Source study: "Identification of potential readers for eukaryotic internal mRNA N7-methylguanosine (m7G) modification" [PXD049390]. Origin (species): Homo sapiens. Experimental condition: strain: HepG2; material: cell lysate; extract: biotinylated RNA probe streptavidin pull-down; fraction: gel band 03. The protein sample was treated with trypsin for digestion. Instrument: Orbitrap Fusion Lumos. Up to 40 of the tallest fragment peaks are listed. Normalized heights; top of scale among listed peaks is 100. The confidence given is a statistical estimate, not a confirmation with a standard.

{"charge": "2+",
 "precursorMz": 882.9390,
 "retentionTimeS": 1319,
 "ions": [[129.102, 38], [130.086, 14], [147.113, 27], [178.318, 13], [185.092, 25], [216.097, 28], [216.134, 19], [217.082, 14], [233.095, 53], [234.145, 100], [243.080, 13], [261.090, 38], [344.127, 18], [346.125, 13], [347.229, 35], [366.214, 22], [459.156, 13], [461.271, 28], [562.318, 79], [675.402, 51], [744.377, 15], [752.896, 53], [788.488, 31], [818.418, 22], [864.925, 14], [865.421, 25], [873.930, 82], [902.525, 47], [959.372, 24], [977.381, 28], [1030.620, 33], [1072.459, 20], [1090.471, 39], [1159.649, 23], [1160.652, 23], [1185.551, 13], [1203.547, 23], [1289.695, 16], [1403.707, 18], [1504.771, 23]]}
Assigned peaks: 129.102 y1-18 | 130.086 y1-17 | 147.113 y1 | 216.097 int(TN) | 216.134 y2-18 | 217.082 int(TN(+0.98)) | 233.095 a2 | 234.145 y2 | 243.080 b2-18 | 261.090 b2 | 344.127 b3-18 | 346.125 int(TN(+0.98)E) | 347.229 y3 | 459.156 b4-18 | 461.271 y4 | 562.318 y5 | 675.402 y6 | 744.377 y13-17^2 | 752.896 y13^2 | 788.488 y7 | 818.418 y14^2 | 873.930 parent-18^2 | 902.525 y8 | 959.372 b8-18 | 977.381 b8 | 1030.620 y9 | 1072.459 b9-18 | 1090.471 b9 | 1185.551 b10-18 | 1203.547 b10 | 1504.771 y13
Assignment: EMTN(+0.98)EEKNIITNLSK (possible, 50%)
Measured neutral mass: 1763.863 Da